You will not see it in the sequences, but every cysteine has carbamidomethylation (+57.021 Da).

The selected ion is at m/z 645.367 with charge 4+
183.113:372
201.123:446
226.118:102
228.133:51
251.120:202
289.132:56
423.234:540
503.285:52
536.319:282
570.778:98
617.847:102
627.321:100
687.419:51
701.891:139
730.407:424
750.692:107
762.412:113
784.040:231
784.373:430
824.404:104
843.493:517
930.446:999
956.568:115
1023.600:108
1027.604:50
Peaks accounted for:
y4: 503.285
y6 +NL: 730.407
y7 +L: 843.493
y8 +I: 956.568
y9 +A: 1027.604
b10: 1023.600
b12 2+ +PN: 617.847
b14-H2O 2+: 701.891
Proposed peptide: LTGNAIRVPTPNVSMAILNLNLEK
Confidence: 90%
Formula: C113H196N32O34S
Protein's organism: Pseudomonas putida
Residues the ladder does not order: L1-T10, P11-N12, V13-M15, N19-L20, N21-K24

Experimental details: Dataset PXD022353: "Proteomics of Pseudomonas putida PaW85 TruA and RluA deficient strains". In terms of species, the sample is from Pseudomonas putida KT2440. Experimental condition: strain: PaW85 (KT2440 isogenic); material: whole cells; genotype: wild type; medium: M9 glucose + casamino acids; time: mid-log phase. Proteins were cut into peptides with trypsin. For these measurements the instrument was LTQ Orbitrap XL.